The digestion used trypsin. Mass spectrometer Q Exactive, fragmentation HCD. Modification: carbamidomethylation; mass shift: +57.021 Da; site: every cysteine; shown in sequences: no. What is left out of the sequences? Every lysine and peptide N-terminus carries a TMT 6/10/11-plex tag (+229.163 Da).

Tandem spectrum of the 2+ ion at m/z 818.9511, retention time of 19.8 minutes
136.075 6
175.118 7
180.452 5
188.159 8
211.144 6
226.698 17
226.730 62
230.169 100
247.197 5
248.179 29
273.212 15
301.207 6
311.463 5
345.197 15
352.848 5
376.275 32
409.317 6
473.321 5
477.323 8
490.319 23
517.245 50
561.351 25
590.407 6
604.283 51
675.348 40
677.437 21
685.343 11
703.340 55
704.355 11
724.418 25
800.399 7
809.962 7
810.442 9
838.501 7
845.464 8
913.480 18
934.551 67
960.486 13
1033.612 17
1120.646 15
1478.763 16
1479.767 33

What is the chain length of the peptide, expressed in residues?
Number of residues: 11.

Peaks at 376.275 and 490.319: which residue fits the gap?
The two peaks differ by 114.044; this matches asparagine (N), residue mass 114.043.

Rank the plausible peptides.
1. DGDSVPLYANK: 99%

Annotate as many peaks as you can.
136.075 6 imm(Y)
175.118 7 n/a
180.452 5 n/a
188.159 8 n/a
211.144 6 internal PL
226.698 17 n/a
226.730 62 n/a
230.169 100 tag ion
247.197 5 n/a
248.179 29 n/a
273.212 15 n/a
301.207 6 n/a
311.463 5 n/a
345.197 15 b1
352.848 5 n/a
376.275 32 y1
409.317 6 n/a
473.321 5 n/a
477.323 8 n/a
490.319 23 y2
517.245 50 b3
561.351 25 y3
590.407 6 n/a
604.283 51 b4
675.348 40 a5
677.437 21 n/a
685.343 11 b5-H2O
703.340 55 b5
704.355 11 b5+i
724.418 25 y4
800.399 7 b6
809.962 7 n/a
810.442 9 prec-NH3²⁺
838.501 7 n/a
845.464 8 n/a
913.480 18 b7
934.551 67 y6
960.486 13 n/a
1033.612 17 y7
1120.646 15 y8
1478.763 16 n/a
1479.767 33 n/a

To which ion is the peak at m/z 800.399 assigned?
m/z 800.399: b6, the first 6 residues (DGDSVP), charge 1+.

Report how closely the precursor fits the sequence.
+0.2 ppm, based on a calculated m/z of 818.9510.